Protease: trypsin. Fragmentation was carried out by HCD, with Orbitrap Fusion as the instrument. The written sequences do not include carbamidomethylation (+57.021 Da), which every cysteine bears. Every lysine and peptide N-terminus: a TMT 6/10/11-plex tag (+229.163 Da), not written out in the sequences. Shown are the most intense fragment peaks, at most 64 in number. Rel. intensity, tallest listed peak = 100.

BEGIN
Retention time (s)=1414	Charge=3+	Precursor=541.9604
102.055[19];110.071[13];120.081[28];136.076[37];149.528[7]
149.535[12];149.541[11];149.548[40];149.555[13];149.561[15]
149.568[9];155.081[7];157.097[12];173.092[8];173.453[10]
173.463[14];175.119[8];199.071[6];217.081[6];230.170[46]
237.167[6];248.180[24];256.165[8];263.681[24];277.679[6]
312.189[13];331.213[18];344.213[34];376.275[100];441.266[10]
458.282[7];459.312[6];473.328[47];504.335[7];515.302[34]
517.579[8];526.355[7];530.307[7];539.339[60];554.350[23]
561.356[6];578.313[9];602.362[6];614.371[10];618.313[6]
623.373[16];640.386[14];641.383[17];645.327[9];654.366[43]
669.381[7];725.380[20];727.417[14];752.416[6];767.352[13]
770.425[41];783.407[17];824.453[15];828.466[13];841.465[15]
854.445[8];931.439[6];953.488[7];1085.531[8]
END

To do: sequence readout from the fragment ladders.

Taking the precursor at m/z 541.9604 with its charge of 3+, we get a neutral mass of 1622.859 Da.

y fragments, read from the C-terminus, starting with one water and one proton (19.018):
y1 376.275: +357.257 = K(+229.16)
y2 539.339: +163.064 = Y
y3 654.366: +115.027 = D
y4 783.407: +129.041 = E
y5 854.445: +71.038 = A
Step from the final y ion to the whole peptide (MH+): 769.42 = an unresolved gap

b series, N-terminal end first, starting from the mass of a proton (1.007):
b1 344.213: +343.206 = N with the terminal +229.16
b2 441.266: +97.053 = P
b3 554.350: +113.084 = L/I
b4 641.383: +87.033 = S
b5 770.425: +129.042 = E
b6 841.465: +71.040 = A
b8 1085.531: +244.066 = maybe D + E; order not shown
MH+ less water exceeds the last b ion by 520.33, corresponding to maybe K(+229.16) + Y; order not shown

This spectrum was matched to NPISEAEDYK, which has a computed mass of 1622.856 Da. The ladders do not distinguish L from I.

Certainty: 99%
Fragment assignments:
imm. E: 102.055
imm. Y: 136.076
int. SE-H2O: 199.071
int. SE: 217.081
cleaved tag: 230.170
b1+: 344.213
y1+: 376.275
b2+: 441.266
a3+: 526.355
y2+: 539.339
b3+: 554.350
b4-H2O+: 623.373
b4+: 641.383
y3+: 654.366
b5-H2O+: 752.416
b5+: 770.425
y4+: 783.407
b6+: 841.465
y5+: 854.445
b8+: 1085.531